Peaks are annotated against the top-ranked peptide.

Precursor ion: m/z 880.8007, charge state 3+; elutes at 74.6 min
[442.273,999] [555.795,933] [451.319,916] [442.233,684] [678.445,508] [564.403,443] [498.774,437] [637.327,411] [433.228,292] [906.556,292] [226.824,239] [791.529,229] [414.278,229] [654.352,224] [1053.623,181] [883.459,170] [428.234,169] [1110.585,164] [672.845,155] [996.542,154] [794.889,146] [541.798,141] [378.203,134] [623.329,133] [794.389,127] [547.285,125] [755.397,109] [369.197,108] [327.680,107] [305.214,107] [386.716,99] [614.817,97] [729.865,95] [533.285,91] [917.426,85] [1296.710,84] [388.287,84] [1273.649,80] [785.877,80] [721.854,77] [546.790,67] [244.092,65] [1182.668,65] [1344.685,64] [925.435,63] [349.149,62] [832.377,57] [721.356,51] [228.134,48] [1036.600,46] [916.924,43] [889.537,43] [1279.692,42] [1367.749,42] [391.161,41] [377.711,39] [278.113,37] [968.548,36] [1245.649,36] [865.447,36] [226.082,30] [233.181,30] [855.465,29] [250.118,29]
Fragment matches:
451.319	y1
564.403	y2
678.445	y3
791.529	y4
906.556	y5
1053.623	y6
1182.668	y7
1296.710	y8
1367.749	y9
442.273	b1
654.352	b3
327.680	b3++
755.397	b4
378.203	b4++
883.459	b5
442.233	b5++
996.542	b6
498.774	b6++
1110.585	b7
555.795	b7++
1273.649	b8
637.327	b8++
1344.685	b9
672.845	b9++
729.865	b10++
794.389	b11++
925.435	b13++
889.537	y5-NH3
1036.600	y6-NH3
1279.692	y8-NH3
369.197	b4-H2O++
865.447	b5-H2O
433.228	b5-H2O++
546.790	b7-H2O++
547.285	b7-NH3++
721.356	b10-NH3++
785.877	b11-NH3++
916.924	b13-NH3++
414.278	a1
855.465	a5
968.548	a6
1245.649	a8
226.082	int NE-H2O
228.134	int LN
244.092	int NE
250.118	int NY-CO
278.113	int NY
349.149	int NYA
391.161	int NEF
305.214	intact tag
721.854	b10-NH3++ isotope
794.889	b11++ isotope
917.426	b13-NH3++ isotope
What it could be:
1. (+304.21)-HPDTQLNYANEFDLNIK(+304.21) (prob. 0.99)
PTMs: a TMTpro tag on the N-terminus and a TMTpro tag on K17 | Chemical formula: C106[13C]14H184N26[15N]4O36 | Monoisotopic mass: 2639.3841 Da | Cleavages seen: 15 of 16 | Neutral mass: 2639.380 Da

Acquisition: For digestion, trypsin was used. Tandem mass spectra were obtained on Orbitrap Fusion Lumos.